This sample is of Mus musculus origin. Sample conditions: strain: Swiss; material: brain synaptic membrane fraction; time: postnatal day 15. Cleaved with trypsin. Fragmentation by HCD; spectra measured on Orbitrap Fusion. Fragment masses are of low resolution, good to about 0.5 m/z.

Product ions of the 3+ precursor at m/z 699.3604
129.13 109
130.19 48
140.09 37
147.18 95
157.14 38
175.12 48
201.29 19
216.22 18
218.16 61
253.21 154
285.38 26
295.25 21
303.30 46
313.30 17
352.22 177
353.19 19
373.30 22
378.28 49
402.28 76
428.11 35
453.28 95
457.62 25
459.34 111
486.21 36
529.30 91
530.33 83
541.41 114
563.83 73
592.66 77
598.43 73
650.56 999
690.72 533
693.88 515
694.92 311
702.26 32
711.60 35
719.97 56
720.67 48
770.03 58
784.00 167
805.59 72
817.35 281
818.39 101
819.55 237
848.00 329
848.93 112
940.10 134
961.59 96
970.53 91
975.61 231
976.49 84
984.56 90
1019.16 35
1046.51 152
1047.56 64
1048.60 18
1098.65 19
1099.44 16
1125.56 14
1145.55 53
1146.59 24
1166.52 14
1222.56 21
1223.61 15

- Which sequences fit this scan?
  RAQGRGEVGSGAGPGTQAGPSAK (99%)

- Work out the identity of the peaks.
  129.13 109 a1 or y1-H2O
130.19 48 n/a
140.09 37 n/a
147.18 95 y1
157.14 38 n/a
175.12 48 n/a
201.29 19 n/a
216.22 18 n/a
218.16 61 y2
253.21 154 n/a
285.38 26 b5(2+)
295.25 21 n/a
303.30 46 n/a
313.30 17 n/a
352.22 177 n/a
353.19 19 n/a
373.30 22 n/a
378.28 49 b7(2+)
402.28 76 y4
428.11 35 n/a
453.28 95 n/a
457.62 25 n/a
459.34 111 y5
486.21 36 n/a
529.30 91 n/a
530.33 83 n/a
541.41 114 n/a
563.83 73 b12(2+)
592.66 77 n/a
598.43 73 n/a
650.56 999 b22(3+)
690.72 533 n/a
693.88 515 n/a
694.92 311 n/a
702.26 32 n/a
711.60 35 n/a
719.97 56 b16(2+)
720.67 48 n/a
770.03 58 n/a
784.00 167 b17(2+)
805.59 72 n/a
817.35 281 n/a
818.39 101 n/a
819.55 237 b18(2+)
848.00 329 b19(2+)
848.93 112 n/a
940.10 134 b21(2+)
961.59 96 y22-H2O(2+)
970.53 91 y11 or y22(2+)
975.61 231 b22(2+)
976.49 84 n/a
984.56 90 n/a
1019.16 35 n/a
1046.51 152 n/a
1047.56 64 n/a
1048.60 18 n/a
1098.65 19 y13
1099.44 16 n/a
1125.56 14 n/a
1145.55 53 n/a
1146.59 24 n/a
1166.52 14 n/a
1222.56 21 n/a
1223.61 15 n/a

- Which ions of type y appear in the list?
  y1, y2, y4, y5 and y13.